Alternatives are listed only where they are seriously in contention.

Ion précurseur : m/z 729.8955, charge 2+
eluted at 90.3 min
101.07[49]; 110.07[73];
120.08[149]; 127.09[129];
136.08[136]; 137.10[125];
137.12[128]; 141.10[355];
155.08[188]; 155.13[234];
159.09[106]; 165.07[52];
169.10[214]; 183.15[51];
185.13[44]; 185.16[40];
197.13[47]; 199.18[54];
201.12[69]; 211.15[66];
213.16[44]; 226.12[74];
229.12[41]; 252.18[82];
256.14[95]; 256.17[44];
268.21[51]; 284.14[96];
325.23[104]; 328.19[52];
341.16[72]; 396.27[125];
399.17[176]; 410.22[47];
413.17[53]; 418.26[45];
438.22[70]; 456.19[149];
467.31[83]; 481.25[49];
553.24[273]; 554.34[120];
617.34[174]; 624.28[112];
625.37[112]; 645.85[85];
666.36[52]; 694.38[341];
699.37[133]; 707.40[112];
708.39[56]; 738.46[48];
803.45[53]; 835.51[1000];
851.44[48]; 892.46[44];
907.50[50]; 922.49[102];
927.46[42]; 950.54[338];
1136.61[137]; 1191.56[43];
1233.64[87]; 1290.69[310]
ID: APGPWDPLASAAGLK(+8.01)
Assignment confidence: near certain, 99%
Mods: a heavy SILAC label on K15
Elemental formula: C61[13C]6H103N15[15N]2O19
Theoretical neutral mass: 1457.7758 Da
Mass error: +0.4 ppm
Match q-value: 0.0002
Protein: DnaJ homolog subfamily B member 6 (DNAJB6, O75190)
Neutral mass: 1457.776 Da
Ions assigned: 127.09 is PG-28 internal, 137.12 is y1-18, 141.10 is a2, 155.08 is PG internal, 155.13 is y1, 159.09 is imm(W), 169.10 is b2, 183.15 is PL-28 internal, 185.13 is LA internal, 211.15 is PL internal, 226.12 is b3, 256.14 is PW-28 internal, 268.21 is y2, 284.14 is PW internal, 325.23 is y3, 341.16 is GPW internal, 396.27 is y4, 399.17 is PWD internal, 418.26 is y9(2+), 456.19 is GPWD internal, 467.31 is y5, 553.24 is PGPWD internal, 554.34 is y6, 617.34 is y12(2+), 624.28 is b6, 625.37 is y7, 645.85 is y13(2+), 694.38 is y14(2+), 738.46 is y8, 835.51 is y9, 950.54 is y10, 1136.61 is y11, 1290.69 is y13

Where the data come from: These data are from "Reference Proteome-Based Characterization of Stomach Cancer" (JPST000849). Sampled organism(s): Homo sapiens. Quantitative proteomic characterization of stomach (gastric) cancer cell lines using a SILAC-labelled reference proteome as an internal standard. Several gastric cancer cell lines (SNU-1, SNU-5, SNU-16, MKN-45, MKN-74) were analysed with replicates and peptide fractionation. Proteolysis was carried out with trypsin. Instrument: Q Exactive, HCD.